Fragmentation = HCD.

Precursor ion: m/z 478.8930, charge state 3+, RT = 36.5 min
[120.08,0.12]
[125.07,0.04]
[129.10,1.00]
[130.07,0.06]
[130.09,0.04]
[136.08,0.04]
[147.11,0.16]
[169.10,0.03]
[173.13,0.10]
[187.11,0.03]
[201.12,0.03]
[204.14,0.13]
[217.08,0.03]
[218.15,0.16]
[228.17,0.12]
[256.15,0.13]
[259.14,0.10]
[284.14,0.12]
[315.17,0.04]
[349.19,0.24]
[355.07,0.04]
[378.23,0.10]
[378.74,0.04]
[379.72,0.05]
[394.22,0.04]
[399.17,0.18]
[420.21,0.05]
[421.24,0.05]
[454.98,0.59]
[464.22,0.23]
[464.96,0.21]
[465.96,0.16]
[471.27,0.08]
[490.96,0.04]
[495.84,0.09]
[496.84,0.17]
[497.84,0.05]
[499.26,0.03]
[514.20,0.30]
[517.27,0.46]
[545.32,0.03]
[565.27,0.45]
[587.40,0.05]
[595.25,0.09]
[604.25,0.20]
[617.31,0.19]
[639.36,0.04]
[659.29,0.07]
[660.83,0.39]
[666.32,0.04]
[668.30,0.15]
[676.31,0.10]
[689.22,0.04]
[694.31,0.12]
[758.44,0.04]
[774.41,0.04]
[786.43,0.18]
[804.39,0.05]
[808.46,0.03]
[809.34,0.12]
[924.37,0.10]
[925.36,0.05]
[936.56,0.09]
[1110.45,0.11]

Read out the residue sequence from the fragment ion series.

Converting the precursor at m/z 478.8930 (3+) to neutral mass gives 1433.657 Da.

The y ions, taken from the C-terminus, build up from water plus a proton (19.018):
y1 147.11: +128.09 = K
y2 218.15: +71.04 = A
y3 349.19: +131.04 = M
y4 464.22: +115.03 = D
y5 565.27: +101.05 = T
y6 694.31: +129.04 = E
y7 809.34: +115.03 = D
y8 924.37: +115.03 = D
y9 1110.45: +186.08 = W
Step from the final y ion to the whole peptide (MH+): 324.21 = a stretch that the mass alone does not identify

These singly charged ions give only part of the sequence: <324.21>WDDETDMAK.

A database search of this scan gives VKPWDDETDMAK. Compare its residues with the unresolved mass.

The gap of 324.21 is VKP, calculated 324.216.
Whole peptide: calculated 1433.650 Da, measured 1433.657.

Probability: 0.99
Interpreted peaks: 129.10 = y1-H2O | 130.09 = y1-NH3 | 147.11 = y1 | 201.12 = y2-NH3 | 218.15 = y2 | 228.17 = b2 | 349.19 = y3 | 399.17 = internal-PWD | 464.22 = y4 | 514.20 = internal-PWDD | 565.27 = y5 | 595.25 = y10-H2O^2 | 604.25 = y10^2 | 659.29 = y11-H2O^2 | 668.30 = y11^2 | 676.31 = y6-H2O | 694.31 = y6 | 809.34 = y7 | 924.37 = y8 | 1110.45 = y9